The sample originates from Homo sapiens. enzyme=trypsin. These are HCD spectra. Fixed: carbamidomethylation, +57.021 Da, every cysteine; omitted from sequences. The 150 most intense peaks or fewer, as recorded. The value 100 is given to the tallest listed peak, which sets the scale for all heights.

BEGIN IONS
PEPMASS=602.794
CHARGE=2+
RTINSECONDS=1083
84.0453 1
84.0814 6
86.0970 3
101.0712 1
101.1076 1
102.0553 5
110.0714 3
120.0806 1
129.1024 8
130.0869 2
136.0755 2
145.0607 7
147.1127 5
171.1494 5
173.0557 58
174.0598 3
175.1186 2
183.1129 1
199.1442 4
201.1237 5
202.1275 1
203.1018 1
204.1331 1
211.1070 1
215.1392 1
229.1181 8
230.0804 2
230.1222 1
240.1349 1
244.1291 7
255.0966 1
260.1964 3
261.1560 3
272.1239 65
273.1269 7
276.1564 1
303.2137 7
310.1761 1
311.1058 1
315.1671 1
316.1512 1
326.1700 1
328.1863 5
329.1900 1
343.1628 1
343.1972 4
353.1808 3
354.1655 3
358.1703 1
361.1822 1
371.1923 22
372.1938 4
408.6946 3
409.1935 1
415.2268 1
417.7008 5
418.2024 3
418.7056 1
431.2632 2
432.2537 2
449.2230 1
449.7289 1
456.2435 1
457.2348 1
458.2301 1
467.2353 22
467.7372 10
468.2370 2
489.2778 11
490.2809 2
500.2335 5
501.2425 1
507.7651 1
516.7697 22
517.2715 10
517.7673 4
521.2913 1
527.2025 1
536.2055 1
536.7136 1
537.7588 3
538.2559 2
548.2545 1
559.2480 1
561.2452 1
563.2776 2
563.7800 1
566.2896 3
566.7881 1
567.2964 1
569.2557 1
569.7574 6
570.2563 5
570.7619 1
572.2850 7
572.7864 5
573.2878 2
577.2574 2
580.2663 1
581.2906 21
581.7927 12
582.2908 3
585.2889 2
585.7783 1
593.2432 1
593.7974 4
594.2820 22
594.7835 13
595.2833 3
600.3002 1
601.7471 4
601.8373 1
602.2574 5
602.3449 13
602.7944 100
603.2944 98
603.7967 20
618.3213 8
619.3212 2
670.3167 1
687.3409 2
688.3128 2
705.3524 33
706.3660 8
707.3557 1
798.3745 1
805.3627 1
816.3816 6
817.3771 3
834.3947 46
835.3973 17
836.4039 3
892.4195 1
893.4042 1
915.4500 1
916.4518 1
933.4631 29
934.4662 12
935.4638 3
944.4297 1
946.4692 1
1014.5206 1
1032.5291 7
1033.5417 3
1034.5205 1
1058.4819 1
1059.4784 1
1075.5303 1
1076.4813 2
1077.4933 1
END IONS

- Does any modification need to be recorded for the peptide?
  Yes, this peptide carries carbamylation on the N-terminus.

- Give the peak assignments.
  147.1127 is y1 +K | 303.2137 is y2 +R | 432.2537 is y3 +E | 489.2778 is y4 +G | 618.3213 is y5 +E | 705.3524 is y6 +S | 353.1808 is y6^2 | 834.3947 is y7 +E | 417.7008 is y7^2 | 933.4631 is y8 +V | 467.2353 is y8^2 | 1032.5291 is y9 +V | 516.7697 is y9^2 | 173.0557 is b1 +[Carbamyl]-E | 272.1239 is b2 +V | 371.1923 is b3 +V | 500.2335 is b4 +E | 1058.4819 is b9 | 129.1024 is y1-18 | 130.0869 is y1-17 | 415.2268 is y3-17 | 687.3409 is y6-18 | 816.3816 is y7-18 | 408.6946 is y7-18^2 | 915.4500 is y8-18 | 458.2301 is y8-18^2 | 1014.5206 is y9-18 | 507.7651 is y9-18^2 | 569.2557 is b5-18 | 145.0607 is a1 | 244.1291 is a2 | 343.1972 is a3 | 594.2820 is p-17^2 | 602.7944 is p^2 | 171.1494 is internal VV-28 | 199.1442 is internal VV | 201.1237 is internal VE-28 | 211.1070 is internal VE-18 | 229.1181 is internal VE | 310.1761 is internal VVE-18 | 316.1512 is internal VES | 328.1863 is internal VVE | 84.0453 is imm(E-18) | 84.0814 is imm(K-17) | 101.1076 is imm(K) | 102.0553 is imm(E) | 174.0598 is b1 isotope | 202.1275 is internal VE-28 isotope | 230.1222 is internal VE isotope | 273.1269 is b2 isotope | 329.1900 is internal VVE isotope | 372.1938 is b3 isotope | 409.1935 is y7-18^2 isotope | 418.2024 is y7^2 isotope | 418.7056 is y7^2 2nd isotope | 467.7372 is y8^2 isotope | 468.2370 is y8^2 2nd isotope | 490.2809 is y4 isotope | 517.2715 is y9^2 isotope | 594.7835 is p-17^2 isotope | 595.2833 is p-17^2 2nd isotope | 603.2944 is p^2 isotope | 603.7967 is p^2 2nd isotope | 619.3212 is y5 isotope | 835.3973 is y7 isotope | 836.4039 is y7 2nd isotope | 934.4662 is y8 isotope | 935.4638 is y8 2nd isotope | 1059.4784 is b9 isotope

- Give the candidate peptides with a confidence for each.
  1. [Carbamyl]-EVVESEGERK - very strong